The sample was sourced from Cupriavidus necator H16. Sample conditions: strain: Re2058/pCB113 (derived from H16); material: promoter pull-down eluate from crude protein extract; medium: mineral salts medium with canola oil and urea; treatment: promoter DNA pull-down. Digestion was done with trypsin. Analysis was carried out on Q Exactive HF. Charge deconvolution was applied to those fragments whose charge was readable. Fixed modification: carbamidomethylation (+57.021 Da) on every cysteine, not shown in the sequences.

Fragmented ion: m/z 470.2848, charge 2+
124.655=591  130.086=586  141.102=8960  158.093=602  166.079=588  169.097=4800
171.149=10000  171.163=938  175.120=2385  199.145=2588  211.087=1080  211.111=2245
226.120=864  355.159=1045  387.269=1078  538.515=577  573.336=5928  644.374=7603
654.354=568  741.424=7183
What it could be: {"VVPAGELVR": "99%"}
Formula: C42H74N12O12; Explained intensity: 88%; Cleavages seen: 5 of 8; Source protein: Dioxygenase related to 2-nitropropane dioxygenase (H16_B0223, Q0K4Q0); Location: 294-302; Neutral mass: 938.555 Da
Annotated peaks:
141.10,internal PA-CO
158.09,y1-NH3+
169.10,internal PA
171.15,a2+
175.12,y1+
199.15,b2+
226.12,internal PAG
355.16,internal PAGE
387.27,y3+
573.34,y5+
644.37,y6+
741.42,y7+